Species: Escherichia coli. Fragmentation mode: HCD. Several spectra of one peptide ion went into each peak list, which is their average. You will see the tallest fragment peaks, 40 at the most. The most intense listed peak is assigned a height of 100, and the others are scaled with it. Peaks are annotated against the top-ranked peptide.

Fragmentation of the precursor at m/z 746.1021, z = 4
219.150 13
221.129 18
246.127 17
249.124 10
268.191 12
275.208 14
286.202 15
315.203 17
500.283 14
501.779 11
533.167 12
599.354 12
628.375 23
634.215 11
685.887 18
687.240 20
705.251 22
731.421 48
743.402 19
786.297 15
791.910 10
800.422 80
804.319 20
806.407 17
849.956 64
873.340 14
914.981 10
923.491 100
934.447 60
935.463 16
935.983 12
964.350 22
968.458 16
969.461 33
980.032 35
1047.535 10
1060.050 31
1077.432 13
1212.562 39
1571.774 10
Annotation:
  275.208 y2
  628.375 y11++
  685.887 y12++
  743.402 y13++
  800.422 y14++
  849.956 y15++
  923.491 y16++
  980.032 y17++
  791.910 y14-NH3++
  914.981 y16-NH3++
First choice: [+58.0055]-TANGC[+58.0055]EAVC[+58.0055]IFVNDDGSRPVLEELKK (high, 90%)
PTMs: carboxymethylation on the N-terminus, carboxymethylation on C5 and carboxymethylation on C9
Bonds covered: 8 of 25
Species: Escherichia coli
Residues whose order the peaks leave open: T1-C9, G16-L24